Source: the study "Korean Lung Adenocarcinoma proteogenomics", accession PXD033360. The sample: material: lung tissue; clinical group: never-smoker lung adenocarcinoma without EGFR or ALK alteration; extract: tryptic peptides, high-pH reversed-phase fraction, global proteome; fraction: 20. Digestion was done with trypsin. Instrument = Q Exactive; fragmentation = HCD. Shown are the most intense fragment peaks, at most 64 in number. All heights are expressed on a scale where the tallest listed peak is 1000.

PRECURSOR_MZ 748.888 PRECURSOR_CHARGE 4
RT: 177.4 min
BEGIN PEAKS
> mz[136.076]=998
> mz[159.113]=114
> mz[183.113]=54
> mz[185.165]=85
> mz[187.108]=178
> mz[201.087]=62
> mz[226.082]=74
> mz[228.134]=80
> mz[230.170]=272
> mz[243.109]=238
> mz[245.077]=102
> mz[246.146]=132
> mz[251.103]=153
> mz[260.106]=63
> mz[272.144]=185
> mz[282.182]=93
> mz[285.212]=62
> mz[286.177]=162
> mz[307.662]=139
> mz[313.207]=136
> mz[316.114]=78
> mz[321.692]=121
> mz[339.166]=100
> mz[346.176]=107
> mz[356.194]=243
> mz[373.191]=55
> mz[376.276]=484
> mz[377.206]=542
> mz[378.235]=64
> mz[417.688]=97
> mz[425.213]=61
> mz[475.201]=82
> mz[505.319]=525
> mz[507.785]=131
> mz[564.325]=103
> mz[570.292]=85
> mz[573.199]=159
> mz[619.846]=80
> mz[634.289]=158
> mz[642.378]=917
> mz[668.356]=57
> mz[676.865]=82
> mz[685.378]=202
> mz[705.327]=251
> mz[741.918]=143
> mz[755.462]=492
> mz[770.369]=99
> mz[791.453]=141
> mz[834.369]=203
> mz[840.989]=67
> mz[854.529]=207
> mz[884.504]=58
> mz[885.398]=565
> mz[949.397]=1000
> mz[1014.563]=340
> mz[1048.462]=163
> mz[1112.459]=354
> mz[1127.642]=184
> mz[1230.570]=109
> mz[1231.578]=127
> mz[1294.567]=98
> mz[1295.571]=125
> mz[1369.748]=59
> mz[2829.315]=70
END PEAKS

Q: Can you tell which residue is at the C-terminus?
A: Lysine, written K.

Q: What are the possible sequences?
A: {"[+229.1629]-M[+15.9949]PC[+57.0215]AEDYLSVVLNQLC[+57.0215]VLHEK[+229.1629]": "99%"}

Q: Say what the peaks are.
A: 136.076 (Y immonium), 159.113 (internal SV-CO), 187.108 (internal SV), 201.087 (internal AE), 228.134 (internal LN), 230.170 (tag ion), 243.109 (internal NQ), 245.077 (internal ED), 260.106 (internal C[+57.0215]V), 286.177 (internal SVV), 316.114 (internal AED), 321.692 (y3(2+)), 356.194 (internal LNQ), 373.191 (internal LC[+57.0215]V), 376.276 (y1), 377.206 (b1), 378.235 (y4(2+)), 505.319 (y2), 507.785 (y6(2+)), 564.325 (y7(2+)), 570.292 (b3-CH4SO), 573.199 (internal PC[+57.0215]AED), 619.846 (y8-NH3(2+)), 634.289 (b3), 642.378 (y3), 676.865 (y9-NH3(2+)), 685.378 (y9(2+)), 705.327 (b4), 741.918 (y10(2+)), 755.462 (y4), 770.369 (b5-CH4SO), 791.453 (y11(2+)), 834.369 (b5), 840.989 (y12(2+)), 854.529 (y5), 884.504 (y13(2+)), 885.398 (b6-CH4SO), 949.397 (b6), 1014.563 (y6), 1048.462 (b7-CH4SO), 1112.459 (b7), 1127.642 (y7), 1294.567 (b9-H2O), 1295.571 (b9-H2O M+1), 1369.748 (y9)